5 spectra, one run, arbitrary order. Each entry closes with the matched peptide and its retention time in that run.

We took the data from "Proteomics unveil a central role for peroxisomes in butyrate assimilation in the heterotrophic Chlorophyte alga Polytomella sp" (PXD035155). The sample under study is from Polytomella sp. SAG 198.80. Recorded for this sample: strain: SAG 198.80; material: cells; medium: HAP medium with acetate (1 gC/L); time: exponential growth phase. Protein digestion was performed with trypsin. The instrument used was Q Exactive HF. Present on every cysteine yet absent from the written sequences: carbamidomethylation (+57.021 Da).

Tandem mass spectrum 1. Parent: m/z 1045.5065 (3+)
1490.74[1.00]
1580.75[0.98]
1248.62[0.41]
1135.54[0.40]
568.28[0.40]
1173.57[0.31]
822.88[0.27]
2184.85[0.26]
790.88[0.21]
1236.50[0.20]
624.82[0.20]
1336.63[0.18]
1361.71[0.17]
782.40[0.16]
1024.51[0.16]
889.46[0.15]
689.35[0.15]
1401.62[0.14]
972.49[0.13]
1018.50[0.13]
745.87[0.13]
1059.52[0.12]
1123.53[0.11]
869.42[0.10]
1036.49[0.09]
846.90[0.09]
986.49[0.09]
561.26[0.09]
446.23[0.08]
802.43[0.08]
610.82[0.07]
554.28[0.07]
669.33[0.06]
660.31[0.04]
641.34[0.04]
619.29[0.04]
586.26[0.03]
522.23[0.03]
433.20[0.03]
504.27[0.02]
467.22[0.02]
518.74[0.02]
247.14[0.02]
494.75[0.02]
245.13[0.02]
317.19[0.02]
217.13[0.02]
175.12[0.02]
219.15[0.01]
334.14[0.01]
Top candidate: VFEGVHLSHEIIEPFYNSM(+15.99)SIKDEAAR (prob. 0.99)
Marked peaks: 175.12 is y1 | 317.19 is y3 | 446.23 is y4 | 561.26 is y5 | 689.35 is y6 | 802.43 is y7 | 889.46 is y8 | 1036.49 is y9 | 1123.53 is y10 | 619.29 is y11++ | 822.88 is y14++ | 247.14 is b2 | 433.20 is b4 | 669.33 is b6 | 782.40 is b7 | 1135.54 is b10 | 568.28 is b10++ | 1248.62 is b11 | 624.82 is b11++ | 1361.71 is b12 | 1490.74 is b13 | 745.87 is b13++ | 1018.50 is y9-H2O | 1580.75 is y14-CH4SO | 790.88 is y14-CH4SO++ | 494.75 is b9-H2O++ | 1336.63 is b23-NH3++ | 219.15 is a2 | 641.34 is a6 | 217.13 is PF-CO internal | 245.13 is PF internal | 334.14 is FEG internal | 467.22 is LSHE internal | 522.23 is PFYN internal
Elution time: 36.4 minutes

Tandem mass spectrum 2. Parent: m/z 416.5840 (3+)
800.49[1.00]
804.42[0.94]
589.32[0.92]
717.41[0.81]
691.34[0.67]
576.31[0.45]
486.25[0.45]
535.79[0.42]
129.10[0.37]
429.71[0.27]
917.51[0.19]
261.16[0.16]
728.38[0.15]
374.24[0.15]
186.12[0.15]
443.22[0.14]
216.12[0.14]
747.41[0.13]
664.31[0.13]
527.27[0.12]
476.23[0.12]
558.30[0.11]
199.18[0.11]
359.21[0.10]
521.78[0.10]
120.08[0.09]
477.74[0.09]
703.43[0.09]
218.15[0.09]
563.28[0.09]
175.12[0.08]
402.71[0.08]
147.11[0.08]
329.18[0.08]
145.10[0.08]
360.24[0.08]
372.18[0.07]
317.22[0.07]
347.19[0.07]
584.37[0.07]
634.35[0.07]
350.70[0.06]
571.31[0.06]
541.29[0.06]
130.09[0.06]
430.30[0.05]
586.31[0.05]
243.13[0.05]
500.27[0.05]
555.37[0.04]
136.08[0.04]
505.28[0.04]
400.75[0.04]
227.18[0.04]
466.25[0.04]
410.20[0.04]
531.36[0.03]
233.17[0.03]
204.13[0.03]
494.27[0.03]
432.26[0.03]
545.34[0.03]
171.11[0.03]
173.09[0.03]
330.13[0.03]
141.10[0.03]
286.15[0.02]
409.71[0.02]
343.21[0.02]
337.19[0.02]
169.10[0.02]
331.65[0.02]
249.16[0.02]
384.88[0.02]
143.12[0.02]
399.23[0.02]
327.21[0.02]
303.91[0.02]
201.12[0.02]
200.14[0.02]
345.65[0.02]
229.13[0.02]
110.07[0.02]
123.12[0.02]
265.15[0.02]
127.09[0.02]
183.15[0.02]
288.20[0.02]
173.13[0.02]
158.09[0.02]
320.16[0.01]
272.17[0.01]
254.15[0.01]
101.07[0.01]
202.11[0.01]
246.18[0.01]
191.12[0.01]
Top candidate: TAFKPTATIGIK (prob. 0.98)
Marked peaks: 147.11 is y1 | 317.22 is y3 | 430.30 is y4 | 703.43 is y7 | 800.49 is y8 | 400.75 is y8++ | 173.09 is b2 | 320.16 is b3 | 129.10 is y1-H2O | 130.09 is y1-NH3 | 584.37 is y6-H2O | 145.10 is a2 | 120.08 is immonium F
Elution time: 18.0 minutes

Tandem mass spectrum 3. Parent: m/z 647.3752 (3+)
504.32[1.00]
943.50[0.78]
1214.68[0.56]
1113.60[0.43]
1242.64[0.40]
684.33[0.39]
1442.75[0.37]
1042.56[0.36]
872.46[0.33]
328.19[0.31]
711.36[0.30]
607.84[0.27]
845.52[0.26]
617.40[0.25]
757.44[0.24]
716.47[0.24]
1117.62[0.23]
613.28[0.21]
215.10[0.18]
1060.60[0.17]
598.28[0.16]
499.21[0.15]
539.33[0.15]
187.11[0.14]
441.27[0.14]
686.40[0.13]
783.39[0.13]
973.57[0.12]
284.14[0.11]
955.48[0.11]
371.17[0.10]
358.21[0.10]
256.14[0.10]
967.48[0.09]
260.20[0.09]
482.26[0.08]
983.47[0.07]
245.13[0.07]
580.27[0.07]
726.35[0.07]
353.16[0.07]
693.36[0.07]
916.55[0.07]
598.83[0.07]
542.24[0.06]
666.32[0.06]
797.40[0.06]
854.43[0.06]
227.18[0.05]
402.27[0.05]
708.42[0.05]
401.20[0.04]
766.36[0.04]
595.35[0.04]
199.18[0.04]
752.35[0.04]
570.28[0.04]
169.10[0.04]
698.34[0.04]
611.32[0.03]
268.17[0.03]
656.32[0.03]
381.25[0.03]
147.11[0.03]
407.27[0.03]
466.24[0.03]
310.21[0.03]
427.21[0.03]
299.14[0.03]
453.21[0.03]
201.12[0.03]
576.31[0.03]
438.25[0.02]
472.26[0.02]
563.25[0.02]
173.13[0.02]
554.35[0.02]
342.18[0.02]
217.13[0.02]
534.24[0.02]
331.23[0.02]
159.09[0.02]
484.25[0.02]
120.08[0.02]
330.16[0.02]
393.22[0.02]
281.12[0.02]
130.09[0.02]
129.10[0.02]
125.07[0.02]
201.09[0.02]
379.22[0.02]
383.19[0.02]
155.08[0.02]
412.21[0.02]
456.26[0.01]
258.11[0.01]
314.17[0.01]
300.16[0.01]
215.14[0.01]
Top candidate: DVLIITAPGSGAEVIPFLK (prob. 0.99)
Marked peaks: 147.11 is y1 | 260.20 is y2 | 407.27 is y3 | 504.32 is y4 | 617.40 is y5 | 716.47 is y6 | 845.52 is y7 | 916.55 is y8 | 973.57 is y9 | 1060.60 is y10 | 1117.62 is y11 | 1214.68 is y12 | 607.84 is y12++ | 215.10 is b2 | 328.19 is b3 | 441.27 is b4 | 554.35 is b5 | 129.10 is y1-H2O | 130.09 is y1-NH3 | 598.83 is y12-H2O++ | 708.42 is b7-H2O | 187.11 is a2 | 258.11 is GAE internal | 300.16 is AEV internal | 310.21 is VIP internal | 358.21 is IPF internal | 499.21 is PGSGAE internal | 120.08 is immonium F
Probably co-isolated: VNPWSIEAVADAFHAAIK (3+, m/z 647.01): 331.23 is y3 | 402.27 is y4 | 539.33 is y5 | 686.40 is y6 | 757.44 is y7 | 872.46 is y8 | 943.50 is y9 | 1042.56 is y10 | 1113.60 is y11 | 1242.64 is y12
Elution time: 60.0 minutes

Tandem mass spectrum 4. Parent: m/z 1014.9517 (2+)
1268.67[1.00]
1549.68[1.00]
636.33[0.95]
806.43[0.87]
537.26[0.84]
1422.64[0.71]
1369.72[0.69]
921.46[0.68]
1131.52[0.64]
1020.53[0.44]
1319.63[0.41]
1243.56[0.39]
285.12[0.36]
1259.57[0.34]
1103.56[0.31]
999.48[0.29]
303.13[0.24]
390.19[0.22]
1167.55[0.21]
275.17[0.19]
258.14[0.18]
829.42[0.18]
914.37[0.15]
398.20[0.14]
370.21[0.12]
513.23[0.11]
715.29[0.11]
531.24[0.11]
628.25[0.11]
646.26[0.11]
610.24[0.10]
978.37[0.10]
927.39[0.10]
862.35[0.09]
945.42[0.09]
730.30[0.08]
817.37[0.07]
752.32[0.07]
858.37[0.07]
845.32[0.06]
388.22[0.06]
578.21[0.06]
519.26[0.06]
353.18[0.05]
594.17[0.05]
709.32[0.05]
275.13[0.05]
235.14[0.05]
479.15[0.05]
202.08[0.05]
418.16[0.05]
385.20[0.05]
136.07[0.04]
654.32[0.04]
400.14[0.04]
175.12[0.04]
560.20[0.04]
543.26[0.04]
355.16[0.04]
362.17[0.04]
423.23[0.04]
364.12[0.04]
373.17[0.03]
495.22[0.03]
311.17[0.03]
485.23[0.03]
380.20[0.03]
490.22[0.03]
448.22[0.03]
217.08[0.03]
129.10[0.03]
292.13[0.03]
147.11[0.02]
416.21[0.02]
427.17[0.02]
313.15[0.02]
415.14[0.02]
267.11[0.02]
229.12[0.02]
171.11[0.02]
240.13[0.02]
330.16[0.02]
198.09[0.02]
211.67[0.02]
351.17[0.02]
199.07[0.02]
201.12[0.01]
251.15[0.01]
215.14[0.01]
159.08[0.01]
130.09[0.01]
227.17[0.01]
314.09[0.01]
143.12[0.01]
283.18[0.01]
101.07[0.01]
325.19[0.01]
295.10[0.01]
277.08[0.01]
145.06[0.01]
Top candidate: SGGTIDDSEM(+15.99)VDGIVFDQK (prob. 0.99)
Marked peaks: 147.11 is y1 | 275.17 is y2 | 390.19 is y3 | 537.26 is y4 | 636.33 is y5 | 806.43 is y7 | 921.46 is y8 | 1020.53 is y9 | 1167.55 is y10 | 145.06 is b2 | 202.08 is b3 | 303.13 is b4 | 416.21 is b5 | 531.24 is b6 | 646.26 is b7 | 862.35 is b9 | 129.10 is y1-H2O | 130.09 is y1-NH3 | 258.14 is y2-NH3 | 373.17 is y3-NH3 | 519.26 is y4-H2O | 1103.56 is y10-CH4SO | 285.12 is b4-H2O | 398.20 is b5-H2O | 513.23 is b6-H2O | 628.25 is b7-H2O | 715.29 is b8-H2O | 275.13 is a4 | 388.22 is a5 | 143.12 is GI-CO internal | 159.08 is GT internal | 171.11 is GI internal | 199.07 is SE-H2O internal | 201.12 is ID-CO internal | 215.14 is TI internal | 217.08 is SE internal | 229.12 is ID internal | 277.08 is EM(+15.99) internal | 362.17 is VFD internal | 364.12 is SEM(+15.99) internal | 479.15 is DSEM(+15.99) internal | 490.22 is VFDQ internal | 101.07 is immonium Q
Elution time: 31.8 minutes

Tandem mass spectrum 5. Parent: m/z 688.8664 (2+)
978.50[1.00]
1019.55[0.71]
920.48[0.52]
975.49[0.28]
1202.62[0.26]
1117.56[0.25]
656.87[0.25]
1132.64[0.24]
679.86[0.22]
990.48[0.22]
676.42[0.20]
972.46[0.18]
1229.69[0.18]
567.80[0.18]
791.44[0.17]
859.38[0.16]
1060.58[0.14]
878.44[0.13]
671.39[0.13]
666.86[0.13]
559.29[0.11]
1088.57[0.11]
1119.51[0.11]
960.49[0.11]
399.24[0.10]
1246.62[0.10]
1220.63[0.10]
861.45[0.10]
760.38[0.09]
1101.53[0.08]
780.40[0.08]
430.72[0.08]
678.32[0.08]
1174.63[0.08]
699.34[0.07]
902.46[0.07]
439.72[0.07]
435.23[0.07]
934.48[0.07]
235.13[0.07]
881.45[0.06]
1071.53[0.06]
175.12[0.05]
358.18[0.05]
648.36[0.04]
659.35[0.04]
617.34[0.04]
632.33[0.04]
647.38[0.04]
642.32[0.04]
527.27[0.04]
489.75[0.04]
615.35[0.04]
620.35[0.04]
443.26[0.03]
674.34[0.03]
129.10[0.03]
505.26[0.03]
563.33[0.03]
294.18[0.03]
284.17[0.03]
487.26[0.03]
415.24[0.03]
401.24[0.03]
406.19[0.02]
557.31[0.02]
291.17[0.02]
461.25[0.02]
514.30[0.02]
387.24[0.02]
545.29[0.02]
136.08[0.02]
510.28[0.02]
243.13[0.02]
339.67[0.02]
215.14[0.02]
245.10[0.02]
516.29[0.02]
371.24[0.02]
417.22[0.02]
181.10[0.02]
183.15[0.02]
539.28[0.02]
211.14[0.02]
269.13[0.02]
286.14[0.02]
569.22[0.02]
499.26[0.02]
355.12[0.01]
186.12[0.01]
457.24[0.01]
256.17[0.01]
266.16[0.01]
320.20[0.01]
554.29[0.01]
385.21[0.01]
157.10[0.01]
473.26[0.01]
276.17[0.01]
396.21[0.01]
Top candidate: M(+15.99)PIVEDLKYPR (prob. 0.99)
Marked peaks: 175.12 is y1 | 435.23 is y3 | 563.33 is y4 | 676.42 is y5 | 791.44 is y6 | 920.48 is y7 | 1019.55 is y8 | 510.28 is y8++ | 1132.64 is y9 | 1229.69 is y10 | 615.35 is y10++ | 245.10 is b2 | 358.18 is b3 | 457.24 is b4 | 1202.62 is b10 | 417.22 is y3-H2O | 902.46 is y7-H2O | 181.10 is b2-CH4SO | 294.18 is b3-CH4SO | 656.87 is precursor-CH4SO++ | 679.86 is precursor-H2O++ | 554.29 is PIVED internal | 136.08 is immonium Y
Elution time: 20.5 minutes